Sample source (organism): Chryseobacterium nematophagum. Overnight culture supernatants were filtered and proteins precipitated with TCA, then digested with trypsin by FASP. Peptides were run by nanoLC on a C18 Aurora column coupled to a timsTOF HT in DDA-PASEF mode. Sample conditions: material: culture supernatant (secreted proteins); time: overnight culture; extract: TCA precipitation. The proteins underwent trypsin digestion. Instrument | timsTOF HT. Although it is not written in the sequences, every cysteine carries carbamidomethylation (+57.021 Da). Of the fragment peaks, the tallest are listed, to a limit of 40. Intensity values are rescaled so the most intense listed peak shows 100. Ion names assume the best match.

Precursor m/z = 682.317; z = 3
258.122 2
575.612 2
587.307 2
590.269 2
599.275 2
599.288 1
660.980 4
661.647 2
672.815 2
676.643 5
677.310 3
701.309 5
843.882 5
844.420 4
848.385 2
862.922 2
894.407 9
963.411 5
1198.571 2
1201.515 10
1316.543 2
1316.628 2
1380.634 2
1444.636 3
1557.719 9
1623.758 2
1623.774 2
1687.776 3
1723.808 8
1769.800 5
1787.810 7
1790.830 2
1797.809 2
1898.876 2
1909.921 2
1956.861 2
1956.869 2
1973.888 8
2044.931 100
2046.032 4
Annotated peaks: 701.309 (y5), 848.385 (y6), 963.411 (y7), 1201.515 (y9), 1316.543 (y10), 1444.636 (y11), 1557.719 (y12), 843.882 (y13(2+)), 1787.810 (y14), 894.407 (y14(2+)), 1973.888 (y15), 258.122 (b2), 844.420 (b7), 599.275 (b10(2+)), 672.815 (b11(2+)), 1380.634 (y11-CH4SO), 1723.808 (y14-CH4SO), 1956.861 (y15-NH3), 590.269 (b10-H2O(2+)), 660.980 (p-CH4SO(3+)), 676.643 (p-NH3(3+)), 2044.931 (p)
Possible sequences:
  AWTELKDTHDFFMM[Oxidation]TR (0.55)
  AWTELKDTHDFFM[Oxidation]MTR (0.45)
Protein match: Hemin-degrading factor (D1632_13115, A0A3M7L732)
Residues: 190-205
Neutral mass: 2043.929 Da